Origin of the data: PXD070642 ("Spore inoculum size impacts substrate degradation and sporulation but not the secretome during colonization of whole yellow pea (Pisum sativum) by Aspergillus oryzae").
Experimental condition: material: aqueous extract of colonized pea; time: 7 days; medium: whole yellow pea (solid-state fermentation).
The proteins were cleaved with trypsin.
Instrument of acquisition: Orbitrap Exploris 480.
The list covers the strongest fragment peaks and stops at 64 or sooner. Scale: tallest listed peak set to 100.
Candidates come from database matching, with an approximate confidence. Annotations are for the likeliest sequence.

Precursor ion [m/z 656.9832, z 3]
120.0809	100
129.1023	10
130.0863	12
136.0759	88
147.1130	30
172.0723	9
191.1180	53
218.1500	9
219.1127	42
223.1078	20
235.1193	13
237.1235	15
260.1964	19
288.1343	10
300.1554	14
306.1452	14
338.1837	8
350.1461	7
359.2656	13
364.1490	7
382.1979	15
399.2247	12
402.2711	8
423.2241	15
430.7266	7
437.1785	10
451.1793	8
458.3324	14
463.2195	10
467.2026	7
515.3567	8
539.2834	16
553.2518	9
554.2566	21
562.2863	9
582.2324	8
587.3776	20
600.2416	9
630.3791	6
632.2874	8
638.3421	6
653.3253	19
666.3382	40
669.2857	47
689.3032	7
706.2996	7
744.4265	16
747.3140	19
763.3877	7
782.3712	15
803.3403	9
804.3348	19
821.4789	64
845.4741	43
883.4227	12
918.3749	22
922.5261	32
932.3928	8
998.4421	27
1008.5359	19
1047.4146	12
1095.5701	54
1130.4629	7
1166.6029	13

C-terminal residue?
Lysine, K.

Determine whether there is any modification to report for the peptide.
No.

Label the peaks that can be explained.
120.08 F immonium, 136.08 Y immonium, 821.48 y7, 922.53 y8, 147.11 y1, 918.37 b8, 587.38 y5, 804.33 b7, 747.31 b6, 260.20 y2, 300.16 int. AEV, 458.33 y4, 359.27 y3, 235.12 int. PH, 399.22 int. AEVV, 1047.41 b9, 130.09 y1-NH3, 437.18 b4, 463.22 int. YAEV, 129.10 y1-H2O, 600.24 b5, 172.07 int. GN, 451.18 b8-NH3++, 632.29 int. PHSYF, 582.23 b5-H2O, 689.30 int. PHSYFG, 364.15 int. YAE, 350.15 b3, 1130.46 b10-H2O

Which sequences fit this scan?
DPHSYFGNETYAEVVIK
How sure: near certain
Also possible: none in contention
Apparently also in the isolation window: FASYTNDIALAK/2 at m/z 657.34, with 218.15 y2, 219.11 b2, 306.15 b3, 402.27 y4, 515.36 y5, 630.38 y6, 744.43 y7, 845.47 y8, 1008.54 y9, 1095.57 y10, 1166.60 y11